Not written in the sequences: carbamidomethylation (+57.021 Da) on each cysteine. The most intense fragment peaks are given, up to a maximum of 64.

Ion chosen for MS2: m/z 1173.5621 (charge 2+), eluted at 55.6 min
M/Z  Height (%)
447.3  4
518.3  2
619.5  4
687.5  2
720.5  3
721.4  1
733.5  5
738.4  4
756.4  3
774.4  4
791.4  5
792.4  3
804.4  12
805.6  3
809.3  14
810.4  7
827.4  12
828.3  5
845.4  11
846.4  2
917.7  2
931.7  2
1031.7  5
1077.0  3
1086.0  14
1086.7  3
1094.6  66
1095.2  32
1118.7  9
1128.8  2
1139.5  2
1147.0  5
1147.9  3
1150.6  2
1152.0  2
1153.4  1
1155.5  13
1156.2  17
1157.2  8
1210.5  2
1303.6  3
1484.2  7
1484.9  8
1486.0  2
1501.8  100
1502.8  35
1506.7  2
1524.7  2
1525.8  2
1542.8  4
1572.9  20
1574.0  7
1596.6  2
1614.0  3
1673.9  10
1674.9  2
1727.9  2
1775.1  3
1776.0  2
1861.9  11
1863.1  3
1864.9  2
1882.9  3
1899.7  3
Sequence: SAPNDSTTAPTNASNIANTASVNK (confident)
Elemental formula: C94H156N30O40
Calculated monoisotopic mass: 2345.1095 Da
Error: +0.1 ppm
Explained intensity: 68%
Bonds covered: 15 of 23
Source protein: ATF/CREB activator 2 (CST6, P40535)
Species: Saccharomyces cerevisiae
Order taken from the database: S1-A2, P3-D5, P10-T11, N12-A13, S21-K24
Ion assignments: 447.3 y4, 518.3 y5, 619.5 y6, 733.5 y7, 756.4 b8-H2O, 774.4 b8, 804.4 y8, 805.6 y8 isotope, 827.4 b9-H2O, 845.4 b9, 846.4 b9 isotope, 917.7 y9, 1031.7 y10, 1094.6 y22++, 1118.7 y11, 1139.5 b12-H2O, 1210.5 b13-H2O, 1303.6 y13, 1484.9 y15-NH3, 1486.0 y15-NH3 isotope, 1501.8 y15, 1502.8 y15 isotope, 1524.7 b16-H2O, 1542.8 b16, 1572.9 y16, 1574.0 y16 isotope, 1614.0 b17, 1673.9 y17, 1674.9 y17 isotope, 1775.1 y18, 1776.0 y18 isotope, 1861.9 y19, 1863.1 y19 isotope, 1882.9 b20-NH3

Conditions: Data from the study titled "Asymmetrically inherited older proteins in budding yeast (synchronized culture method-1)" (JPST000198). This one is from Saccharomyces cerevisiae. The study looks for older proteins that are asymmetrically kept by budding yeast mother cells during division. Cells were synchronized in G1 with alpha-factor mating pheromone, then grown through one cycle while newly made proteins were labelled with a stable isotope amino acid. Mother and daughter cells were then separated and analysed in three datasets, each split into fractions. Experimental condition: material: mother cells; treatment: alpha-factor synchronization; time: one cell cycle after G1 release; fraction: fraction 10. The protein sample was treated with trypsin for digestion. What were the spectra measured on? LTQ Orbitrap. MS2 resolution: low (0.5 m/z tolerance).